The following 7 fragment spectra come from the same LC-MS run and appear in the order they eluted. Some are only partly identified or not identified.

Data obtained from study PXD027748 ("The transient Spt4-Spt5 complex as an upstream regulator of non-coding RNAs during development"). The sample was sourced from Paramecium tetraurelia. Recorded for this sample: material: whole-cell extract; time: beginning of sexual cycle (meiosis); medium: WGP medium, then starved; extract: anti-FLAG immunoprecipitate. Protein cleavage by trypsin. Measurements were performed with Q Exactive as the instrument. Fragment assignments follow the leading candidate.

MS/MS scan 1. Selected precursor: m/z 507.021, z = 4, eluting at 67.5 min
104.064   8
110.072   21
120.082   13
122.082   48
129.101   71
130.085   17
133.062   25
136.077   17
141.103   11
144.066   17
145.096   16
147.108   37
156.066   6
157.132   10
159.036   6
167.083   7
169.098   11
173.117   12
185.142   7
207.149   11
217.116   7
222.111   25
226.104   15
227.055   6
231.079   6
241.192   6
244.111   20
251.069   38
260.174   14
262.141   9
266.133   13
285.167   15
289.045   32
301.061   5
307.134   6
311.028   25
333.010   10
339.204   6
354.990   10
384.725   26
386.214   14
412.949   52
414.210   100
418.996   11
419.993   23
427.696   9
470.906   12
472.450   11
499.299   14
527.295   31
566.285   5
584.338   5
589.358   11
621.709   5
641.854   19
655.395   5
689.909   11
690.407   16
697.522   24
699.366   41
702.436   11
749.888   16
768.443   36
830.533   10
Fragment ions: 589.36 -> y5, 702.44 -> y6, 830.53 -> y7, 584.34 -> y10++, 641.85 -> y11++, 699.37 -> y12++, 749.89 -> y13++, 285.17 -> b3, 414.21 -> b4, 527.30 -> b5, 129.10 -> y1-H2O, 130.09 -> y1-NH3, 386.21 -> a4, 499.30 -> a5, 110.07 -> Imm-H
Likeliest peptide: RAGELTDDEAHKITEVIK
Assignment confidence: high
PTMs: none | Theoretical neutral mass: 2024.0538 Da | Bond coverage: 9 of 17 | Neutral mass: 2024.055 Da | Stretches of unproven order: R1-G3, E9-H11, T14-K18

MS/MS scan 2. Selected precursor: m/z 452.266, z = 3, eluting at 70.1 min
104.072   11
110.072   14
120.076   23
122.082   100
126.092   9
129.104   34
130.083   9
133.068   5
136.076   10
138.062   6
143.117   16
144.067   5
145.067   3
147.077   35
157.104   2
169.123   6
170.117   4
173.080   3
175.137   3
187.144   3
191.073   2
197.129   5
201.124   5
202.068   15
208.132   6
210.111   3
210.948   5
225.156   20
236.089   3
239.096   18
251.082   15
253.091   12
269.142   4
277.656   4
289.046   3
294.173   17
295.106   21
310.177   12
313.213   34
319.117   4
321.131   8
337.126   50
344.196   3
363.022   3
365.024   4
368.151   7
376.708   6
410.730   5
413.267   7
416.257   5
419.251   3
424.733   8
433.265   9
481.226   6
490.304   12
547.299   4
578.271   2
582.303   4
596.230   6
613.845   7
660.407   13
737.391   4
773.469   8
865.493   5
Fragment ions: 197.13 -> y3++, 490.30 -> y4, 660.41 -> y6, 613.85 -> y12++, 344.20 -> b4, 582.30 -> b6, 376.71 -> b8++, 865.49 -> b9, 129.10 -> y1-H2O, 424.73 -> b9-NH3++, 110.07 -> Imm-H
Likeliest peptide: KAGSTHLGLPVFK
Assignment confidence: fairly high
PTMs: none | Theoretical neutral mass: 1353.7769 Da | Bond coverage: 7 of 12 | Neutral mass: 1353.776 Da | Stretches of unproven order: A2-S4, T5-H6, V11-K13

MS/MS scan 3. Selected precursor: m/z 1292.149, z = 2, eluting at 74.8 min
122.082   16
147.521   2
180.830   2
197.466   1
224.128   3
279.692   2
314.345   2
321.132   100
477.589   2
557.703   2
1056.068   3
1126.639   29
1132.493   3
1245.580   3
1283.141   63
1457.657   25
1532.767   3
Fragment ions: 1126.64 -> y10, 1056.07 -> y18++, 1132.49 -> b10, 1245.58 -> b11, 1457.66 -> b13, 1283.14 -> precursor-H2O++
Likeliest peptide: ESAANNRPYELPDGNVVVIQNQR
Assignment confidence: low
Neutral mass: 2582.283 Da

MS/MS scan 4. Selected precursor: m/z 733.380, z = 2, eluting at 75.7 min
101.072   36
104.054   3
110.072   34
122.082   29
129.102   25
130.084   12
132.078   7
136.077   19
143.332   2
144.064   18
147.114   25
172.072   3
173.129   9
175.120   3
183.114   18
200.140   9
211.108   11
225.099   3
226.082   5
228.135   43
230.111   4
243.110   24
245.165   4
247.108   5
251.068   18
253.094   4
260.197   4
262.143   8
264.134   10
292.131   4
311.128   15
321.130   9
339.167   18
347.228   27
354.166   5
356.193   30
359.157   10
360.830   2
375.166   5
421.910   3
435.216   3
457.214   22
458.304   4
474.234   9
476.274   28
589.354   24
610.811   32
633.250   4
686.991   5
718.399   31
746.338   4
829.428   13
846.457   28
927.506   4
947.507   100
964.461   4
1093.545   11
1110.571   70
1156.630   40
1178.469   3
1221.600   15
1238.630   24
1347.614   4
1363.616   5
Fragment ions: 147.11 -> y1, 260.20 -> y2, 347.23 -> y3, 476.27 -> y4, 589.35 -> y5, 718.40 -> y6, 846.46 -> y7, 947.51 -> y8, 1110.57 -> y9, 1238.63 -> y10, 228.14 -> b2, 356.19 -> b3, 129.10 -> y1-H2O, 130.08 -> y1-NH3, 829.43 -> y7-NH3, 1093.55 -> y9-NH3, 1221.60 -> y10-NH3, 610.81 -> y10-H2O++, 211.11 -> b2-NH3, 339.17 -> b3-NH3, 200.14 -> a2, 243.11 -> int NQ, 264.13 -> int QY-CO, 292.13 -> int QY, 359.16 -> int TQE, 101.07 -> Imm-Q, 136.08 -> Imm-Y
Likeliest peptide: LNQYTQEIESLK
Assignment confidence: high
PTMs: none | Theoretical neutral mass: 1464.7460 Da | Bond coverage: 10 of 11 | Neutral mass: 1464.745 Da | Stretches of unproven order: L1-N2

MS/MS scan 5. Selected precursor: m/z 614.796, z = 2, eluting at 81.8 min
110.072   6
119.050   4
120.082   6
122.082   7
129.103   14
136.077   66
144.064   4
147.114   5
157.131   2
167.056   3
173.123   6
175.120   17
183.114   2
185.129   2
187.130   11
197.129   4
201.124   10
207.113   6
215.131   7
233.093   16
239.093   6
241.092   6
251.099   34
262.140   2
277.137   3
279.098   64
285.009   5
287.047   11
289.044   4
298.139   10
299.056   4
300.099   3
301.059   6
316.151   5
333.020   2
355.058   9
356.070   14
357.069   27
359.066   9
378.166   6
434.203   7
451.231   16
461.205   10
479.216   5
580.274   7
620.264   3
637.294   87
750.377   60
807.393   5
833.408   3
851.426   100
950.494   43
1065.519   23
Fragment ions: 175.12 -> y1, 451.23 -> y3, 580.27 -> y4, 637.29 -> y5, 750.38 -> y6, 851.43 -> y7, 950.49 -> y8, 1065.52 -> y9, 279.10 -> b2, 378.17 -> b3, 479.22 -> b4, 434.20 -> y3-NH3, 620.26 -> y5-NH3, 833.41 -> y7-H2O, 461.21 -> b4-H2O, 251.10 -> a2, 183.11 -> int VT-H2O, 201.12 -> int VT, 298.14 -> int DVT-H2O, 316.15 -> int DVT, 120.08 -> Imm-F, 136.08 -> Imm-Y
Likeliest peptide: YDVTLGEFER
Assignment confidence: high
PTMs: none | Theoretical neutral mass: 1227.5772 Da | Bond coverage: 8 of 9 | Neutral mass: 1227.577 Da | Stretches of unproven order: F8-E9

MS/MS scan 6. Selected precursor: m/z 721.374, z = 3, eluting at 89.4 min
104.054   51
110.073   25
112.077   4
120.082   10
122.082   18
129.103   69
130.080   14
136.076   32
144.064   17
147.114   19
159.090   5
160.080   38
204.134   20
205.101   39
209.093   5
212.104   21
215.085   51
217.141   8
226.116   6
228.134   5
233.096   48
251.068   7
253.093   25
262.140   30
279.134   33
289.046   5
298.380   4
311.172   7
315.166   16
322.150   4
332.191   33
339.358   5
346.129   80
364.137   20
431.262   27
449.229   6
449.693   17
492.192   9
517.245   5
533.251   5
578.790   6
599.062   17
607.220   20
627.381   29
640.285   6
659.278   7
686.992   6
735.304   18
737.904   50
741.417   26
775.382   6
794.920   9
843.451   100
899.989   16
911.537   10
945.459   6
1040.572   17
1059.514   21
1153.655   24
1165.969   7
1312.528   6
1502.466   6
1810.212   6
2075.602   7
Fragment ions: 147.11 -> y1, 204.13 -> y2, 332.19 -> y3, 431.26 -> y4, 627.38 -> y6, 741.42 -> y7, 911.54 -> y9, 1040.57 -> y10, 1153.66 -> y11, 737.90 -> y14++, 794.92 -> y15++, 843.45 -> y16++, 899.99 -> y17++, 233.10 -> b2, 364.14 -> b3, 129.10 -> y1-H2O, 315.17 -> y3-NH3, 215.09 -> b2-H2O, 346.13 -> b3-H2O, 205.10 -> a2, 212.10 -> int PN, 228.13 -> int VQ, 311.17 -> int VNP, 322.15 -> int PSH, 104.05 -> Imm-M, 110.07 -> Imm-H
Likeliest peptide: MTMLPNPSHLEAVNPVVQGK
Assignment confidence: high
PTMs: none | Theoretical neutral mass: 2161.1024 Da | Bond coverage: 14 of 19 | Neutral mass: 2161.100 Da | Stretches of unproven order: M1-T2, P7-H9, A12-V13, P15-V16

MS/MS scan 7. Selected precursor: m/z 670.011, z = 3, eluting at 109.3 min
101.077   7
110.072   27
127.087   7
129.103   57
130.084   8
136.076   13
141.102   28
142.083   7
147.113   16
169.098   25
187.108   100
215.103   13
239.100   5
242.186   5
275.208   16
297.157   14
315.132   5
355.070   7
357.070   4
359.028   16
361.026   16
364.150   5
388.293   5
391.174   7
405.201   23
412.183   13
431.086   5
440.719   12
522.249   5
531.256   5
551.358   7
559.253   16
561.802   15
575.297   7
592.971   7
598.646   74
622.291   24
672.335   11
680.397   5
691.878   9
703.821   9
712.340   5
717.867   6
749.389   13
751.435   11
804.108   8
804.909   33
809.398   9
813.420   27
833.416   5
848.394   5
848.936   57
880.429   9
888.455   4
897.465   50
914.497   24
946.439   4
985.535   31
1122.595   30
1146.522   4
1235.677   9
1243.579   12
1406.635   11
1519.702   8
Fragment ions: 147.11 -> y1, 275.21 -> y2, 388.29 -> y3, 551.36 -> y4, 680.40 -> y5, 751.44 -> y6, 914.50 -> y7, 985.54 -> y8, 1122.60 -> y9, 561.80 -> y9++, 1235.68 -> y10, 691.88 -> y11++, 749.39 -> y12++, 813.42 -> y13++, 848.94 -> y14++, 897.47 -> y15++, 598.65 -> y15+++, 215.10 -> b2, 129.10 -> y1-H2O, 804.91 -> y13-NH3++, 888.46 -> y15-H2O++, 187.11 -> a2, 141.10 -> int PA-CO, 169.10 -> int PA, 242.19 -> int LK, 297.16 -> int PAQ, 315.13 -> int AQD, 364.15 -> int YAE, 412.18 -> int PAQD, 559.25 -> int PAQDF, 672.34 -> int PAQDFI, 110.07 -> Imm-H, 136.08 -> Imm-Y
Likeliest peptide: DVPAQDFIHAYAEYLKK
Assignment confidence: high
PTMs: none | Theoretical neutral mass: 2007.0102 Da | Bond coverage: 15 of 16 | Neutral mass: 2007.011 Da | Stretches of unproven order: D1-V2